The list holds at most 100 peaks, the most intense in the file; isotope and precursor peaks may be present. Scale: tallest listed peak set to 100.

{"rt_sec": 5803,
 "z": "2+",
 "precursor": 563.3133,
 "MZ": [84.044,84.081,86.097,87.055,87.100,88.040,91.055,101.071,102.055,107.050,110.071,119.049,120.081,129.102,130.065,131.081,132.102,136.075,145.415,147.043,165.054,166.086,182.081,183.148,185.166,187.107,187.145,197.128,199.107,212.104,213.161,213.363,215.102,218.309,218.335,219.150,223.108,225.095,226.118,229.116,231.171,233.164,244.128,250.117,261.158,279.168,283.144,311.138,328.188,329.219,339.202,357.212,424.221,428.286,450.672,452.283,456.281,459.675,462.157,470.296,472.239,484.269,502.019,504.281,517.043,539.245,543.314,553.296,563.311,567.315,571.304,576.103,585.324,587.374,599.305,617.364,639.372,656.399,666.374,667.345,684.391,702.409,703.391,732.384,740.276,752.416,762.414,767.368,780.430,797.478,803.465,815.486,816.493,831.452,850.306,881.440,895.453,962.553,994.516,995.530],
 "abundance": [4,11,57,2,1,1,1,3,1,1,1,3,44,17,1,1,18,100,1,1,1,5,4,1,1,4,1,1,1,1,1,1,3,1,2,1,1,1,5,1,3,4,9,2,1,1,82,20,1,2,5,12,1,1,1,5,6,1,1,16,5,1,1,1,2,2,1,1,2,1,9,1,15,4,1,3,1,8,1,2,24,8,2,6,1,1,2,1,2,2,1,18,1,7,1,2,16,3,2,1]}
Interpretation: YFLDKIDVI
How sure: 0.99
Elemental formula: C55H84N10O15 | Calculated mass: 1124.6118 Da | Precursor mass error: +0.3 ppm | Intensity explained: 76% | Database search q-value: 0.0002 | From protein: Guanine nucleotide-binding protein G(s) subunit alpha isoforms short (GNAS, P63092) | Neutral mass: 1124.612 Da
Explained peaks:
mz,ion
132.102,y1
231.171,y2
587.374,y5
702.409,y6
815.486,y7
962.553,y8
311.138,b2
424.221,b3
539.245,b4
667.345,b5
780.430,b6
895.453,b7
994.516,b8
213.161,y2-H2O
328.188,y3-H2O
684.391,y6-H2O
797.478,y7-H2O
762.414,b6-H2O
283.144,a2
563.311,prec(2+)
187.107,internal DV-CO
215.102,internal DV
229.116,internal LD
233.164,internal FL-CO
244.128,internal DK
261.158,internal FL
357.212,internal LDK
456.281,internal KIDV
470.296,internal LDKI
472.239,internal DKID
504.281,internal FLDK
84.081,Imm-K-NH3
86.097,Imm-L/I
88.040,Imm-D
120.081,Imm-F
136.075,Imm-Y
87.100,Imm-L/I M+1
816.493,y7 M+1

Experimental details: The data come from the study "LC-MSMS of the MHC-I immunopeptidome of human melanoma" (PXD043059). The biological source of the sample is Homo sapiens. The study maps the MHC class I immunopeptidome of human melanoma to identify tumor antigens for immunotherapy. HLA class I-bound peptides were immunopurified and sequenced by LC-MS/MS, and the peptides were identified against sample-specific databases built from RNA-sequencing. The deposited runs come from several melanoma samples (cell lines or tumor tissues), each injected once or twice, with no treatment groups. Enzyme field: none; sample not digested. The peptides were measured on orbitrap.